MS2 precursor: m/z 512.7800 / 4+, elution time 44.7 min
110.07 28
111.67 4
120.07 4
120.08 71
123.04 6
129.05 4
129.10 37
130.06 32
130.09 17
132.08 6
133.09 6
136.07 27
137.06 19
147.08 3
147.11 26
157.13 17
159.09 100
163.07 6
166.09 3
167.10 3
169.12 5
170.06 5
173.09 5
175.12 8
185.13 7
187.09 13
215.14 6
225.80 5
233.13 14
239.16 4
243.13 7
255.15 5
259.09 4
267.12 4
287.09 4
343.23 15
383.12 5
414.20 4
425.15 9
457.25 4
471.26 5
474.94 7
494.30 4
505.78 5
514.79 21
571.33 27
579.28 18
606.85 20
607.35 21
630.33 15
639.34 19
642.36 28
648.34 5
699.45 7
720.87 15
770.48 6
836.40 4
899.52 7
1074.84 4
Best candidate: KTSDFWAALEEASRLPVK - 90%
PTMs: none
Elemental formula: C93H146N24O28
Explained intensity: 59%
Bond coverage: 10 of 17
Organism: Homo sapiens
Order not fixed by the main ion series: K1-F5, S13-L15, P16-V17
Explained peaks: 120.08 imm. F; 129.10 y1-H2O; 130.09 y1-NH3; 147.11 y1; 157.13 int(AL-CO); 159.09 imm. W; 185.13 int(AL); 215.14 int(LE-CO); 243.13 int(LE); 343.23 y3; 414.20 b4-H2O; 505.78 y9-H2O++; 514.79 y9++; 571.33 y10++; 579.28 b5; 606.85 y11++; 607.35 y11++ iso1; 642.36 y12++; 699.45 y6; 770.48 y7; 899.52 y8

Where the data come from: Sample source (organism): Homo sapiens. Experimental condition: material: urine; clinical group: healthy; extract: protein fraction (ultrafiltration retentate, digested); fraction: fraction 7-9; method: LC-MS/MS, Q Exactive. Precursor fragmentation: HCD.